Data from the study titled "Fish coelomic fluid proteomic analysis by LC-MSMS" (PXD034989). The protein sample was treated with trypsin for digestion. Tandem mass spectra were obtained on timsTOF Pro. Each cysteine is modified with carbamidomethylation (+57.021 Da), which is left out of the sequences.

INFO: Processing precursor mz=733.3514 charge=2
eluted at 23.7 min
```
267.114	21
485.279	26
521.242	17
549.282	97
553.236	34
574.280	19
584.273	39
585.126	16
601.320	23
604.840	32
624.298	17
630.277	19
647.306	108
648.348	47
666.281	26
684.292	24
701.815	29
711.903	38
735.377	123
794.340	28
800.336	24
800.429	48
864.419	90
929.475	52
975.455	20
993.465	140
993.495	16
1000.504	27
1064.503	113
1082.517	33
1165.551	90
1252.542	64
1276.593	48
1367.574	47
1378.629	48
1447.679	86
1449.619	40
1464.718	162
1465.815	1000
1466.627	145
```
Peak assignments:
485.279 → y(4)-CH4SO
549.282 → y(4)
574.280 → y(10)-H2O(2+)
584.273 → b(6)-H2O
647.306 → y(11)(2+)
648.348 → y(5)
735.377 → y(6)
800.336 → b(8)-H2O
800.429 → y(7)-CH4SO
864.419 → y(7)
975.455 → y(8)-H2O
993.465 → y(8)
1000.504 → y(9)-CH4SO
1064.503 → y(9)
1165.551 → y(10)
1276.593 → y(11)-NH3
Match: ATQTAEESVNM(ox)IR (prob. 0.99)
Mods: oxidation on M11; Molecular formula: C58H100N18O24S; Calculated monoisotopic mass: 1464.6879 Da; Error: +0.3 ppm; Intensity explained: 34%; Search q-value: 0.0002; Protein: Apolipoprotein A-I-like (LOC113116736, A0A6P6R606); Residues: 43-55; Order not shown by the fragments: A1-T2, N10-R13